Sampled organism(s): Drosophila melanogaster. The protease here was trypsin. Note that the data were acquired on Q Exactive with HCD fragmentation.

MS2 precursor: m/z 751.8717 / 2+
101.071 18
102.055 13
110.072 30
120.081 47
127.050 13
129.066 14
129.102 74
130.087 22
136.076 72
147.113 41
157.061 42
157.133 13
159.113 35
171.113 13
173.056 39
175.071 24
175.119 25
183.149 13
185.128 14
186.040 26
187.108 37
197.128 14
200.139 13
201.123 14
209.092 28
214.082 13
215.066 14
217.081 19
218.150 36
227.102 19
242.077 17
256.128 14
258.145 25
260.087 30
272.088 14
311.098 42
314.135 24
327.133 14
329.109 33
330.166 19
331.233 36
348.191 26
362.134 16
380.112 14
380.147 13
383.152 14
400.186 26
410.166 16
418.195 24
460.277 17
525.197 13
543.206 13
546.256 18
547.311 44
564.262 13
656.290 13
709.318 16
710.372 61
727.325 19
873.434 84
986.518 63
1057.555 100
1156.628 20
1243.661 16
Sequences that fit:
  GN[+0.9840]SSVALYYSEIAK (prob. 0.98)
PTMs: deamidation on N2 | Error: -0.8 ppm | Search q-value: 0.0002 | Neutral mass: 1501.729 Da | Residues the ladder does not order: G1-N2
Annotation: {"1057.555": "y9", "873.434": "y7", "129.102": "y1-18", "136.076": "Imm-Y", "986.518": "y8", "710.372": "y6", "547.311": "y5", "157.061": "internal SS-18", "147.113": "y1", "173.056": "b2", "187.108": "internal SV", "331.233": "y3", "218.150": "y2", "159.113": "internal SV-28", "329.109": "b4-18", "260.087": "b3", "348.191": "internal ALY", "258.145": "internal SVA", "175.071": "internal SS", "130.087": "y1-17", "1156.628": "y10", "330.166": "internal SEI", "217.081": "internal SE", "460.277": "y4", "242.077": "b3-18", "362.134": "internal YSE-18", "1243.661": "y11", "185.128": "internal AL", "327.133": "internal YY", "201.123": "y2-17", "380.147": "internal YSE", "543.206": "internal YYSE", "157.133": "internal AL-28", "171.113": "internal VA", "102.055": "Imm-E", "200.139": "y2-18"}